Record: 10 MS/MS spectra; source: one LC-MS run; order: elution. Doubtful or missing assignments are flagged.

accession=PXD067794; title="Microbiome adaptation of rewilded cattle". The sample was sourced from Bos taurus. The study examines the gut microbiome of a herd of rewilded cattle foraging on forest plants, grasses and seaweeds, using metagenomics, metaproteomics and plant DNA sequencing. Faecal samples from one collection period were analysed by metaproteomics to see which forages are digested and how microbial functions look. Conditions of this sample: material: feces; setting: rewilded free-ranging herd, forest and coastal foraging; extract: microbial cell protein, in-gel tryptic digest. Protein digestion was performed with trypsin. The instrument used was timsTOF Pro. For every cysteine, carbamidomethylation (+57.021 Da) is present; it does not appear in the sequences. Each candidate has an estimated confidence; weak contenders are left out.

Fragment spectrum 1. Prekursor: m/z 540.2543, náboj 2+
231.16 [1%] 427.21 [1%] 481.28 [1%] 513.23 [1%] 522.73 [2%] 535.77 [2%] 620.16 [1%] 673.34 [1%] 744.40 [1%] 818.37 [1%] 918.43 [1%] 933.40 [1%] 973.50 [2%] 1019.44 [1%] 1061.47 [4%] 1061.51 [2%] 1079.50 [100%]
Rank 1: RIVCECDK
Estimated probability: 90%
Monoisotopic mass: 1078.4900 Da | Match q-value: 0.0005 | Measured neutral mass: 1078.494 Da
Fragment annotation:
1079.50  precursor
933.40  b(7)
818.37  b(6)

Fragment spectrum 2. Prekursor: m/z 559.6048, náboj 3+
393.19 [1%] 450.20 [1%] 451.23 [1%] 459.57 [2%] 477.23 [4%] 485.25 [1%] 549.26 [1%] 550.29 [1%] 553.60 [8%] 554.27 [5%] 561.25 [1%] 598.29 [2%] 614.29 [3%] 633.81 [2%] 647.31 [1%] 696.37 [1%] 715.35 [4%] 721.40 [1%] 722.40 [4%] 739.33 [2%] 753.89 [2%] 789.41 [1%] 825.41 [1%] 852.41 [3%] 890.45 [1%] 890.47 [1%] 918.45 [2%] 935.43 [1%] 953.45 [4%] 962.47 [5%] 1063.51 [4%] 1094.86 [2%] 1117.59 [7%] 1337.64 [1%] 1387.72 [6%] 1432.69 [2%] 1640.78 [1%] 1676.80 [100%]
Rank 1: [-17.0265]-QNGKALETHTYFER
Estimated probability: 99%
Monoisotopic mass: 1675.7954 Da | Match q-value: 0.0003 | Measured neutral mass: 1675.793 Da
Fragment annotation:
1676.80  precursor
553.60  precursor-H2O^3
962.47  b(9)
715.35  y(5)
477.23  y(7)^2
1063.51  b(10)
953.45  y(7)
614.29  y(4)
852.41  y(6)
598.29  y(9)^2
633.81  y(10)^2
451.23  y(3)
825.41  b(8)
393.19  b(4)-H2O
935.43  y(7)-H2O

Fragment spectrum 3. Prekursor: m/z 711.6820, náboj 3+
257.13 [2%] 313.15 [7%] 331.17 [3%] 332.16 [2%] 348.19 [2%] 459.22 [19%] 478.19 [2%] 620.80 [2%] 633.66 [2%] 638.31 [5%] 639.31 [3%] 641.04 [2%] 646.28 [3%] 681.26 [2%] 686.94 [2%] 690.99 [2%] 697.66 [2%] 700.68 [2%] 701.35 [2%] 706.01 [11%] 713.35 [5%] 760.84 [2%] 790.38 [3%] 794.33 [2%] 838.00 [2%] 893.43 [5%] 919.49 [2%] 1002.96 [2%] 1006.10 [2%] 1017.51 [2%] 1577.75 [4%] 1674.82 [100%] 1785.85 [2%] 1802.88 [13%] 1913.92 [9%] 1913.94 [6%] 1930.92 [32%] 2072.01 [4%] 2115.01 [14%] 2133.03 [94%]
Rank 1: TTQQPPEQCDFKENGLLK
Estimated probability: 60%
Measured neutral mass: 2132.024 Da
Fragment annotation:
1674.82  y(14)
2133.03  precursor
1930.92  y(16)
459.22  b(4)
1802.88  y(15)
706.01  precursor-NH3^3
1913.92  y(16)-NH3
313.15  b(3)-H2O
893.43  y(15)-NH3^2
1577.75  y(13)
331.17  b(3)
1785.85  y(15)-NH3
257.13  int. QQ

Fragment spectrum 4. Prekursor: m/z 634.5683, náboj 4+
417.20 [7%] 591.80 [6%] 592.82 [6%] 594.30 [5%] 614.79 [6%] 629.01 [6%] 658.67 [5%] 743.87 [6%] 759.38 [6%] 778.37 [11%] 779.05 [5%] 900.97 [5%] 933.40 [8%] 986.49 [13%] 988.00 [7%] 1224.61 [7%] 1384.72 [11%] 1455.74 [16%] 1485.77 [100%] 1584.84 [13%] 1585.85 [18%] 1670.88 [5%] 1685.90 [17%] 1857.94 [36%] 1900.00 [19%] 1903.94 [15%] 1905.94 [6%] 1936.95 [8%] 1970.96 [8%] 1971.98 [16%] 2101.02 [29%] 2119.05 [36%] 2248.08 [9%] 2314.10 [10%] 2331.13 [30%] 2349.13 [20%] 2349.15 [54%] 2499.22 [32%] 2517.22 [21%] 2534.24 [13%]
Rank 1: SVTEFNGDTVTSTM[+15.9949]TKGDVVFKR
Estimated probability: 99%
Monoisotopic mass: 2534.2323 Da | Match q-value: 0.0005 | Measured neutral mass: 2534.244 Da
Fragment annotation:
1485.77  y(13)
2349.15  y(21)
2119.05  y(19)
1857.94  y(17)
2331.13  y(21)-H2O
2101.02  y(19)-H2O
1585.85  y(14) 13C
1685.90  y(15)
1971.98  y(18)
986.49  y(18)^2
1584.84  y(14)
1384.72  y(12)
2248.08  y(20)
933.40  b(9)-H2O
1224.61  y(22)^2
417.20  b(4)
900.97  y(16)^2

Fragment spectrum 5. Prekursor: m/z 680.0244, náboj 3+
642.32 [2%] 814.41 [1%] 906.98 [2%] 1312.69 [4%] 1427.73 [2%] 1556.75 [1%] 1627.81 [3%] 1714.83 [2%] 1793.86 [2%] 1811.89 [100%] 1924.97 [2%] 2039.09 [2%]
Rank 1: IIPSAEDPSQDIVERNVR
Estimated probability: 90%
Monoisotopic mass: 2037.0491 Da | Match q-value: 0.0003 | Measured neutral mass: 2037.051 Da
Fragment annotation:
1811.89  y(16)
1312.69  y(11)
1627.81  y(14)
1714.83  y(15)
1924.97  y(17)
1793.86  y(16)-H2O
642.32  y(17)^3
1427.73  y(12)
1556.75  y(13)
814.41  y(14)^2

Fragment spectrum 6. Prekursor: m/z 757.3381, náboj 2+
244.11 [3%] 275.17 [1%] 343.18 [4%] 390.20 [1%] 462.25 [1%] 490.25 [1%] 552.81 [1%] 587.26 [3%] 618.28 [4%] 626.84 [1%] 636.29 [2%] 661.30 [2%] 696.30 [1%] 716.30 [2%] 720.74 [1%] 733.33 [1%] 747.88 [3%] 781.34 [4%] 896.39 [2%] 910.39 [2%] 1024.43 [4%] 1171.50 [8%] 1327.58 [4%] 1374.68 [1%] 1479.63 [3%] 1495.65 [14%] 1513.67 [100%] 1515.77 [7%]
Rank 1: WGVFNEYNNDQK
Estimated probability: 99%
Monoisotopic mass: 1512.6634 Da | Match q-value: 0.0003 | Measured neutral mass: 1512.662 Da
Fragment annotation:
1513.67  precursor
1171.50  y(9)
781.34  y(6)
343.18  b(3)
1024.43  y(8)
1327.58  y(11)
618.28  y(5)
587.26  b(5)-NH3
244.11  b(2)
910.39  y(7)
716.30  b(6)-NH3
896.39  b(7)
733.33  b(6)
275.17  y(2)
490.25  b(4)
390.20  y(3)

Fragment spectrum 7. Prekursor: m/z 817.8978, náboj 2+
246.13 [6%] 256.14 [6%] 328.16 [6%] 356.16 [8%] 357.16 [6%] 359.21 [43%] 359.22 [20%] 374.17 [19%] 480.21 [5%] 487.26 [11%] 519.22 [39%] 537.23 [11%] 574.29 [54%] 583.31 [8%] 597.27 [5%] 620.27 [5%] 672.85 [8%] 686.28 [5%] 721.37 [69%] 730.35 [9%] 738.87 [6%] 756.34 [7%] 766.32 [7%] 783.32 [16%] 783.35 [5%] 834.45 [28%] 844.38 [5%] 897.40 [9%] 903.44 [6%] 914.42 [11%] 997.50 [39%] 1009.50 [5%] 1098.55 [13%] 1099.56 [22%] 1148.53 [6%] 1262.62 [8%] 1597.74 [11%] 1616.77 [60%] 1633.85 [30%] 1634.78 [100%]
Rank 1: SANTYTYLFSQPSR
Estimated probability: 99%
Monoisotopic mass: 1633.7736 Da | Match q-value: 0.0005 | Measured neutral mass: 1633.781 Da
Fragment annotation:
1634.78  precursor
721.37  y(6)
574.29  y(5)
359.21  y(3)
519.22  b(5)-H2O
997.50  y(8)
834.45  y(7)
374.17  b(4)
783.32  b(7)-H2O
1098.55  y(9)
487.26  y(4)
537.23  b(5)
914.42  b(8)
730.35  y(12)-NH3^2
897.40  b(8)-NH3
356.16  b(4)-H2O
1148.53  b(10)
738.87  y(12)^2
620.27  b(6)-H2O
480.21  int. NTYT

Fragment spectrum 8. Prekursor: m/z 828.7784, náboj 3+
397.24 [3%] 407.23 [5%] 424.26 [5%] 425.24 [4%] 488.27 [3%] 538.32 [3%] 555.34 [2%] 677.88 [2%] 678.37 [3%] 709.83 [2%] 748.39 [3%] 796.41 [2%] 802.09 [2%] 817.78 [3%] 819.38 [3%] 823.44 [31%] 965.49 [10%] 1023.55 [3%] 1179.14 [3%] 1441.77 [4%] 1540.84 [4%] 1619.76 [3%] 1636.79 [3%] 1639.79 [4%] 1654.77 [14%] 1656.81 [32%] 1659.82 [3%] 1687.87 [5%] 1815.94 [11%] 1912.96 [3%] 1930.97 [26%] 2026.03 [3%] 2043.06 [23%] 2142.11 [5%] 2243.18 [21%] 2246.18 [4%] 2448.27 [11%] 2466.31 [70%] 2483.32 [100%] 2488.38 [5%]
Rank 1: QLTVLNGAM[+15.9949]VSTPHYSPGLLIEK
Estimated probability: 90%
Monoisotopic mass: 2483.3094 Da | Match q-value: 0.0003 | Measured neutral mass: 2483.313 Da
Fragment annotation:
2043.06  y(19)
2243.18  y(21)
1815.94  y(17)
965.49  y(18)^2
1687.87  y(15)
2142.11  y(20)
424.26  b(4)-H2O
1441.77  y(13)
425.24  b(4)-NH3
1540.84  y(14)
1912.96  y(18)-NH3
2026.03  y(19)-NH3
748.39  y(21)^3
677.88  y(12)^2
555.34  b(5)

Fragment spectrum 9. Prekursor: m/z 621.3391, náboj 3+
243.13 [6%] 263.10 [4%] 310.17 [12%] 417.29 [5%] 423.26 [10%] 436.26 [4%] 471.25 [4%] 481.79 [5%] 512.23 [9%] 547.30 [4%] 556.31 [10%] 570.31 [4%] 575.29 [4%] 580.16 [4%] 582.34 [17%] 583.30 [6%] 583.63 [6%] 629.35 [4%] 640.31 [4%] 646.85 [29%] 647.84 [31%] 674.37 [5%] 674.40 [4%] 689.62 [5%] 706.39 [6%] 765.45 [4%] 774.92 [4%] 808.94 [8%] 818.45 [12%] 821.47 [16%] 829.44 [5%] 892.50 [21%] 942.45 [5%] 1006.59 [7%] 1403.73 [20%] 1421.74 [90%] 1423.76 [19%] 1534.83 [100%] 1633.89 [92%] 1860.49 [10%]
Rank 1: EVVLEEGTIAFKNWVK
Estimated probability: 99%
Monoisotopic mass: 1860.9985 Da | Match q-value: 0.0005 | Measured neutral mass: 1860.995 Da
Fragment annotation:
1534.83  y(13)
1633.89  y(14)
1421.74  y(12)
646.85  y(11)^2
892.50  y(7)
1403.73  y(12)-H2O
582.34  y(10)^2
821.47  y(6)
310.17  b(3)-H2O
423.26  b(4)-H2O
808.94  y(14)-NH3^2
243.13  int. LE
674.40  y(5)
471.25  int. VLEE
570.31  b(5)

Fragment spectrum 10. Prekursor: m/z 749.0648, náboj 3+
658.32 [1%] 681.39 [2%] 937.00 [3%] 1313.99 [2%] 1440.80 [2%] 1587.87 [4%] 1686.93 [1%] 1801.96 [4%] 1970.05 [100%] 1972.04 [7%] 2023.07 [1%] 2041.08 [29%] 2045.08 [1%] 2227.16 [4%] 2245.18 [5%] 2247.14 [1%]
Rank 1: GFAPADVFVQWLQRGEPVTK
Estimated probability: 90%
Monoisotopic mass: 2244.1691 Da | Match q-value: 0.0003 | Measured neutral mass: 2244.173 Da
Fragment annotation:
1970.05  y(17)
2041.08  y(18)
2245.18  precursor
1801.96  y(15)
1587.87  y(13)
937.00  y(16)^2
1440.80  y(12)
2023.07  y(18)-H2O
1686.93  y(14)
658.32  b(7)